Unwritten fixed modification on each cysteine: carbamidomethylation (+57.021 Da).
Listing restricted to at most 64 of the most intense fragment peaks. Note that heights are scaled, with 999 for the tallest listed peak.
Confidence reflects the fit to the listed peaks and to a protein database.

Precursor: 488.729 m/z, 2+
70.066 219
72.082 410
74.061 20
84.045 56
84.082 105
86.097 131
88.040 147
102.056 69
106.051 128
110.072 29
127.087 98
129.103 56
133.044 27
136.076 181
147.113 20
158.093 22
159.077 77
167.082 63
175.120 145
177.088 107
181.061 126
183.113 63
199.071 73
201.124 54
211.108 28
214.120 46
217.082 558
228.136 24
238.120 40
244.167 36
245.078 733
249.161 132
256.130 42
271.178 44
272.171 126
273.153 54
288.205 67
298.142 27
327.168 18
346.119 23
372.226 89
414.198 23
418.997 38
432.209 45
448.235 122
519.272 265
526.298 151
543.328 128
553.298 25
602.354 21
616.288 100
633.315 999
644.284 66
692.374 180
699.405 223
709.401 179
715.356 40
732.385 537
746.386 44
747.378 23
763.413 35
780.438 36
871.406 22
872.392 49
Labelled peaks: 72.08 = V immonium; 84.05 = E-H2O immonium; 86.10 = L/I immonium; 88.04 = a1; 102.06 = E immonium; 133.04 = C(cam) immonium; 158.09 = y1-NH3; 175.12 = y1; 214.12 = int. VN; 217.08 = a2; 245.08 = b2; 271.18 = y2-NH3; 288.21 = y2; 346.12 = int. NAC; 414.20 = int. EVNA; 448.24 = y3; 519.27 = y4; 616.29 = y5-NH3; 633.32 = y5; 715.36 = y6-NH3; 732.39 = y6
Ranked matches: {"DEVNACIR": 0.99}
PTMs: only the fixed ones | Molecular formula: C38H65N13O15S | Explained intensity: 58% | Cleavages seen: 6 of 7 | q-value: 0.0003 | Residues whose order the peaks leave open: D1-E2

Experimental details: Material from Enterobacter cloacae was analysed. Experimental condition: strain: ATCC 23355; material: cell lysate; extract: streptavidin enrichment of click-labelled proteins. Peptides were produced with trypsin as the protease. Note that the instrument was Q Exactive Plus. Fragment m/z values are singly charged equivalents where a charge could be assigned, and as recorded otherwise.